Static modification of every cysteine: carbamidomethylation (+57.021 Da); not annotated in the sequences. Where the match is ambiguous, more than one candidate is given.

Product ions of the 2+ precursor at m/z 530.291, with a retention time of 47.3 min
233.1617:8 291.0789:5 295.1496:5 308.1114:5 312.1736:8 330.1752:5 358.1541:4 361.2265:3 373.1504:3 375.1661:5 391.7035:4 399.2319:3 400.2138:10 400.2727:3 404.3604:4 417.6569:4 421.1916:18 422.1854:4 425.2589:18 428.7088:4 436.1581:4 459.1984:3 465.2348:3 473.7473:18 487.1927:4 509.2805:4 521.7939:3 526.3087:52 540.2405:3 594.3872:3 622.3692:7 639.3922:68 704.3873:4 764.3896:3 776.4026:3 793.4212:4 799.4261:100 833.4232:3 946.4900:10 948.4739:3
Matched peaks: 312.1736 [y2 +HR] | 425.2589 [y3 +L] | 526.3087 [y4 +T] | 639.3922 [y5 +L] | 799.4261 [y6 +C] | 400.2138 [y6^2] | 946.4900 [y7 +F] | 473.7473 [y7^2] | 421.1916 [b3 +LFC] | 295.1496 [y2-17] | 509.2805 [y4-17] | 622.3692 [y5-17] | 391.7035 [y6-17^2] | 465.2348 [y7-17^2] | 233.1617 [a2] | 375.1661 [int CLT]
Rank 1: LFCLTLHR
ID confidence: very high, 99%
Modifications: only the fixed ones
Theoretical neutral mass: 1058.5695 Da
Backbone bonds with an ion: 6 of 7
Source protein: Stalled ribosome sensor GCN1 (GCN1, Q92616)
Position in protein: 53-60

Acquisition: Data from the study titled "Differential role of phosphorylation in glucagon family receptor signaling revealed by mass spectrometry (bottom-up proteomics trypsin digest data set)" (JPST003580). The sample originates from Homo sapiens. Conditions of this sample: strain: FreeStyle 293-F; material: cells; treatment: biotinylated GCGR agonist; dose: 1 µM; time: 10 min. Proteins were digested with trypsin.